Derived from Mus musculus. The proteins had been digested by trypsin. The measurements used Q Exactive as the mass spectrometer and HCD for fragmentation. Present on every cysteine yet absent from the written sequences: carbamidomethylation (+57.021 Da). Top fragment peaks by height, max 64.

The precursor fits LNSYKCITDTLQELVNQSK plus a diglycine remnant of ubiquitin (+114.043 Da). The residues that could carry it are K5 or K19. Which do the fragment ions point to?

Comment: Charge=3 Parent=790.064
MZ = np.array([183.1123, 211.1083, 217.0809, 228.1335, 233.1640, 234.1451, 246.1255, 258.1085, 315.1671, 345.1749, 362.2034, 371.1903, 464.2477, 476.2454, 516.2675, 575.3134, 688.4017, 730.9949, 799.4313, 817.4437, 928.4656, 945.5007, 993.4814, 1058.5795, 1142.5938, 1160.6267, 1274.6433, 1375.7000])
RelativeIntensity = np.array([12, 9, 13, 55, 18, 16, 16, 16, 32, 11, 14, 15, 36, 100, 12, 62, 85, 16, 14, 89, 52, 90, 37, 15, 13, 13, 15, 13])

The site is K5, that is, LNSYK(gg)CITDTLQELVNQSK. The assignment to K5 agrees with y(6) at 688.4017, y(7) at 817.4437 and y(8) at 945.5007, while the assignment to K19 does not.

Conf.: almost certain
Fragment annotation: 234.1451: y(2) | 362.2034: y(3) | 476.2454: y(4) | 575.3134: y(5) | 688.4017: y(6) | 817.4437: y(7) | 945.5007: y(8) | 1058.5795: y(9) | 1274.6433: y(11) | 1375.7000: y(12) | 228.1335: b(2) | 315.1671: b(3) | 993.4814: b(7) | 345.1749: y(3)-NH3 | 799.4313: y(7)-H2O | 928.4656: y(8)-NH3 | 464.2477: y(8)-H2O^2 | 1142.5938: y(10)-NH3 | 211.1083: b(2)-NH3 | 217.0809: internal TD | 258.1085: internal QE | 371.1903: internal LQE